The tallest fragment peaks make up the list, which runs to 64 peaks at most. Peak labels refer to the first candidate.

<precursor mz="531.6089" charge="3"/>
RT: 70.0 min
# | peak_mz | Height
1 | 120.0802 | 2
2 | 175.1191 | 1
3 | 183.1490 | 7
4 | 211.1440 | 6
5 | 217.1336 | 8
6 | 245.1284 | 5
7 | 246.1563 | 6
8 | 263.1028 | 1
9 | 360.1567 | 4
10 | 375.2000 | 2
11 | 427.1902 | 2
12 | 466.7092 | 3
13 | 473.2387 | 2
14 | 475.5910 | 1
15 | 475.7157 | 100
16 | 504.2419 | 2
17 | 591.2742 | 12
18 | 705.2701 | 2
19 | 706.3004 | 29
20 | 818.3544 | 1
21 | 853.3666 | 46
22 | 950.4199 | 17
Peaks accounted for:
475.7157: y8^2
853.3666: y7
706.3004: y6
950.4199: y8
591.2742: y5
217.1336: internal PF-28
183.1490: internal LP-28
211.1440: internal LP
246.1563: y2
245.1284: internal PF
360.1567: internal PFD
466.7092: y8-18^2
427.1902: y7^2
504.2419: y4
375.2000: y3
120.0802: F immonium
473.2387: internal LPFD
705.2701: internal PFDSEE
175.1191: y1
263.1028: internal FD
Sequence: M[Oxidation]LLRLPFDSEEAR (0.99)
Mods: oxidation on M1
Intensity explained: 99%
Backbone bonds with an ion: 8 of 12
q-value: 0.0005
Specificity: one end was not made by the enzyme

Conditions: Yeast (Saccharomyces cerevisiae) strains expressing HA-tagged Tom40 or a Tom40-18 variant were compared with a pdr5-deletion strain carrying the empty p426-ADH vector, four replicates each. The design likely probes proteins associated with the mitochondrial outer membrane translocase Tom40. Experimental condition: organism: Saccharomyces cerevisiae. For digestion, trypsin was used. The method of fragmentation was HCD.